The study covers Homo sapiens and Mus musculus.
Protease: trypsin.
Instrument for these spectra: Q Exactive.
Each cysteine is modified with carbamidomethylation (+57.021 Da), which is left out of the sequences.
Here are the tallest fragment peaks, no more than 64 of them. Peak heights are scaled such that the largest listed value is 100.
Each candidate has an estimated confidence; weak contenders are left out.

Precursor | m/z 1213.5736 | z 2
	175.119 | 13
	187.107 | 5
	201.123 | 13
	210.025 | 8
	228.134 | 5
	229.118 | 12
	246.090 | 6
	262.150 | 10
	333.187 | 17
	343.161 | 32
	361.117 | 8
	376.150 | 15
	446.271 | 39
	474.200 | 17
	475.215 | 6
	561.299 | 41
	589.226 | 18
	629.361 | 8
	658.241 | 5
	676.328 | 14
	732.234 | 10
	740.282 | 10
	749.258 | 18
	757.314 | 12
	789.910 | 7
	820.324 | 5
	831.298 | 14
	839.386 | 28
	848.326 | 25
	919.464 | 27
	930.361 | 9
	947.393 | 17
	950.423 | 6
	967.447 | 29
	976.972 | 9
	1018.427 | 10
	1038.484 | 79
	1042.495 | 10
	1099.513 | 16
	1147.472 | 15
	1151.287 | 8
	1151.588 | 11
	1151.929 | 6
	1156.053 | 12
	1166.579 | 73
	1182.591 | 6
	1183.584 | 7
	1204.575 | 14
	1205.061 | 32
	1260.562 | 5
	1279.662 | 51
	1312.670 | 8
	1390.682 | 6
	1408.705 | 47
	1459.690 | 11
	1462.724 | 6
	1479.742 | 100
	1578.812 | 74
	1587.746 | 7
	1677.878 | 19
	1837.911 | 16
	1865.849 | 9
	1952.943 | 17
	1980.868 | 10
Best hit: DLNMDCVVAEIKAQYDDIASR [confident]
Modifications: only the fixed ones; Precursor mass error: +3.0 ppm; Cleavages seen: 20 of 20; Residues whose order the peaks leave open: none
Matched peaks: y1 = 175.119; a2 = 201.123; internal-LN = 228.134; b2 = 229.118; internal-NM = 246.090; y2 = 262.150; y3 = 333.187; b3 = 343.161; internal-NMD = 361.117; y4 = 446.271; b4 = 474.200; y5 = 561.299; b5 = 589.226; y6 = 676.328; b6-NH3 = 732.234; b6 = 749.258; y14²⁺ = 789.910; b7-NH3 = 831.298; y7 = 839.386; b7 = 848.326; y16²⁺ = 919.464; b8-NH3 = 930.361; b8 = 947.393; y8-NH3 = 950.423; y8 = 967.447; y17²⁺ = 976.972; b9 = 1018.427; y9 = 1038.484; y18²⁺ = 1042.495; y19²⁺ = 1099.513; b10 = 1147.472; y20²⁺ = 1156.053; y10 = 1166.579; precursor-NH3²⁺ = 1205.061; b11 = 1260.562; y11 = 1279.662; y12-H2O = 1390.682; y12 = 1408.705; b13 = 1459.690; y13-NH3 = 1462.724; y13 = 1479.742; y14 = 1578.812; b14 = 1587.746; y15 = 1677.878; y16 = 1837.911; b16 = 1865.849; y17 = 1952.943; b17 = 1980.868